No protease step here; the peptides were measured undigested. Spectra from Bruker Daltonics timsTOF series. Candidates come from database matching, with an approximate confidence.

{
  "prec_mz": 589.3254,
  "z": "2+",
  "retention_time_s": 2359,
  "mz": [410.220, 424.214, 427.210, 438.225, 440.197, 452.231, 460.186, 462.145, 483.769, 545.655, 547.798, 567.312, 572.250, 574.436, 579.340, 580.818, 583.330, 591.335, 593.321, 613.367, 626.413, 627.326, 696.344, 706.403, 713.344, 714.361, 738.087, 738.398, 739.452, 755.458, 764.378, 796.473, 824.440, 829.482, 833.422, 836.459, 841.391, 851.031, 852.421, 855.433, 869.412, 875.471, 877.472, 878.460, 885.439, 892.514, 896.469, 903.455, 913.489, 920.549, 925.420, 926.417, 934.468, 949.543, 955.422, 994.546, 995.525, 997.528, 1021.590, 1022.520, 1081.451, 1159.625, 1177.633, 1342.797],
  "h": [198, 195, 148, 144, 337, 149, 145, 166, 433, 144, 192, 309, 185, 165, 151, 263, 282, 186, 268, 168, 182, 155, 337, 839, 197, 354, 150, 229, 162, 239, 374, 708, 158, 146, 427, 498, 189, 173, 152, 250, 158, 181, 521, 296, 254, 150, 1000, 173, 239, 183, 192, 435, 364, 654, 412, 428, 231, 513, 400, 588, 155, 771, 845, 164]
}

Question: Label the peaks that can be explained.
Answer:
b5-H2O: 567.312
p-NH3++: 580.818
y5: 593.321
b6-H2O: 696.344
y6: 706.403
b6: 714.361
b7-H2O: 824.440
b8-NH3: 896.469
b8: 913.489
y8: 920.549
b9-H2O: 994.546
b9-NH3: 995.525
p: 1177.633

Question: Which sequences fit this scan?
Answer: {"QETLLEKAVF": 0.99}

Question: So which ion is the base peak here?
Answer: That's b8-NH3 at m/z 896.469, in other words the first 8 residues (QETLLEKA), charge 1+ after loss of ammonia.

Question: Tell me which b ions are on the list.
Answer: b6 and b8.